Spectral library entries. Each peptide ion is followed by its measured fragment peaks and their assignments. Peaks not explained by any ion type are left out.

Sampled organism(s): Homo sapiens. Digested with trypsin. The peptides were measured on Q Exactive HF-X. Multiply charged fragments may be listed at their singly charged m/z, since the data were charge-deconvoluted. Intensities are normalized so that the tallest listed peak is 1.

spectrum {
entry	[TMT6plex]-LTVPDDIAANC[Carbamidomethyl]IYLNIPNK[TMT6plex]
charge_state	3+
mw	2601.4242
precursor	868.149
peak,Ion m/z,I,label
1,115.086,0.02,int. AA-CO
2,133.043,0.05,imm C(cam)
3,136.076,0.11,imm Y
4,143.082,0.02,int. AA
5,169.134,0.01,int. VP-CO
6,183.113,0.02,int. TV-H2O
7,183.149,0.03,int. IP-CO
8,185.092,0.02,int. PD-CO
9,186.087,0.03,int. AN
10,197.129,0.02,int. VP
11,200.139,0.03,int. LN-CO
12,201.123,0.02,int. TV
13,211.144,0.03,int. IP
14,212.103,0.03,int. PN
15,213.087,0.02,int. PD
16,228.134,0.06,int. LN
17,229.118,0.02,int. DI
18,230.170,0.43,intact tag
19,246.127,0.04,int. C[Carbamidomethyl]I-CO
20,249.160,0.05,int. IY-CO
21,257.125,0.03,int. AAN
22,274.122,0.03,int. C[Carbamidomethyl]I
23,275.081,0.06,int. NC[Carbamidomethyl]
24,277.155,0.05,int. IY
25,315.259,0.03,a1+
26,328.114,0.12,int. PDD
27,343.254,0.09,b1+
28,346.118,0.04,int. ANC[Carbamidomethyl]
29,376.276,0.26,y1+
30,388.165,0.03,int. NC[Carbamidomethyl]I
31,391.198,0.05,int. YLN
32,444.302,0.11,b2+
33,473.293,0.02,y2-NH3+
34,490.319,0.07,y2+
35,504.282,0.02,int. IYLN
36,512.235,0.02,int. PDDIA
37,515.375,0.03,a3+
38,525.360,0.03,b3-H2O+
39,543.371,0.31,b3+
40,570.341,0.02,y3-NH3+
41,587.372,1.00,y3+
42,700.456,0.08,y4+
43,755.452,0.06,b5+
44,814.500,0.08,y5+
45,870.478,0.51,b6+
46,927.584,0.05,y6+
47,955.566,0.03,a7+
48,983.562,0.31,b7+
49,1026.606,0.02,a8+
50,1036.590,0.02,b8-H2O+
51,1054.599,0.35,b8+
52,1073.618,0.02,y7-NH3+
53,1090.648,0.04,y7+
54,1097.640,0.02,a9+
55,1125.636,0.13,b9+
56,1239.678,0.05,b10+
57,1399.710,0.28,b11+
}
ID confidence: 99%

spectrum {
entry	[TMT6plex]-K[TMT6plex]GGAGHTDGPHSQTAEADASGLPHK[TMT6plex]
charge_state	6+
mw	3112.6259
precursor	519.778
peak,Ion m/z,I,label
1,101.071,0.04,imm Q
2,102.055,0.07,imm E
3,110.071,0.46,imm H
4,155.082,0.03,int. GP
5,159.076,0.06,int. AS
6,173.092,0.07,int. TA
7,187.071,0.06,int. AD
8,207.124,0.09,int. PH-CO
9,225.098,0.04,int. HS
10,230.170,0.31,intact tag
11,235.119,0.09,int. PH
12,302.134,0.02,int. TAE
13,322.868,0.04,b6+++
14,376.276,0.34,y1+
15,386.757,0.03,b4++
16,434.266,0.03,y6++
17,513.335,0.51,y2+
18,562.817,0.04,y9++
19,610.387,1.00,y3+
20,627.337,0.03,y10++
21,726.029,0.05,b18+++
22,829.531,0.21,b5+
23,938.592,0.08,a6+
24,966.587,0.08,b6+
25,1053.587,0.07,y8+
26,1182.664,0.32,b8+
27,1239.685,0.40,b9+
28,1336.739,0.20,b10+
29,1445.802,0.60,a11+
30,1473.799,0.28,b11+
31,1542.817,0.18,b12-H2O+
32,1560.830,0.16,b12+
33,1670.876,0.08,b13-H2O+
34,1688.889,0.05,b13+
35,1771.921,0.30,b14-H2O+
36,1789.926,0.06,b14+
37,1842.960,0.10,b15-H2O+
}
ID confidence: 95%

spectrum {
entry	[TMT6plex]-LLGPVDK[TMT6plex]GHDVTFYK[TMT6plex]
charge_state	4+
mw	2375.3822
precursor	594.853
peak,Ion m/z,I,label
1,110.071,0.56,imm H
2,120.081,0.42,imm F
3,136.076,0.43,imm Y
4,230.170,1.00,intact tag
5,310.115,0.06,int. GHD
6,315.260,0.09,a1+
7,343.254,0.20,b1+
8,376.276,0.68,y1+
9,456.338,0.09,b2+
10,513.360,0.37,b3+
11,539.340,0.37,y2+
12,667.372,0.08,int. DK[TMT6plex]GH
13,686.408,0.21,y3+
14,787.457,0.25,y4+
15,824.509,0.11,b6+
16,886.526,0.06,y5+
17,1181.767,0.23,b7+
18,1238.789,0.56,b8+
19,1347.853,0.29,a9+
20,1375.848,0.12,b9+
21,1472.865,0.09,b10-H2O+
22,1490.875,0.98,b10+
23,1561.950,0.06,a11+
24,1589.944,0.05,b11+
25,1672.980,0.17,b12-H2O+
}
ID confidence: 99%

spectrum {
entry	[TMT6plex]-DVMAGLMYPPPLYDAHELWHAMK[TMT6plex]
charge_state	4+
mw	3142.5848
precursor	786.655
peak,Ion m/z,I,label
1,104.053,0.20,imm M
2,110.071,0.20,imm H
3,136.076,0.77,imm Y
4,159.092,0.06,imm W
5,167.118,0.06,int. PP-CO
6,183.149,0.14,int. PL-CO
7,195.113,0.09,int. PP
8,209.103,0.05,int. AH
9,211.144,0.11,int. PL
10,230.170,0.46,intact tag
11,308.197,0.05,int. PPL
12,338.146,0.04,int. AHE
13,345.197,0.14,b1+
14,376.276,0.32,y1+
15,416.269,0.06,a2+
16,444.266,0.18,b2+
17,471.260,0.06,int. PPLY
18,489.234,0.06,int. PLYD
19,507.316,0.29,y2+
20,575.306,0.20,b3+
21,578.353,0.43,y3+
22,586.287,0.11,int. PPLYD
23,646.342,0.26,b4+
24,697.330,0.04,int. PLYDAH
25,703.365,0.99,b5+
26,715.411,0.53,y4+
27,788.454,0.21,a6+
28,816.449,1.00,b6+
29,901.492,0.21,y5+
30,947.489,0.55,b7+
31,1014.576,0.13,y6+
32,1082.558,0.06,a8+
33,1110.553,0.10,b8+
34,1143.619,0.09,y7+
35,1280.677,0.11,y8+
36,1351.717,0.14,y9+
37,1401.708,0.10,b11+
38,1466.742,0.07,y10+
39,1629.803,0.10,y11+
40,1742.892,0.05,y12+
41,1821.930,0.03,y13-H2O+
42,1839.943,0.41,y13+
43,1936.996,0.41,y14+
44,2034.048,0.16,y15+
}
ID confidence: 99%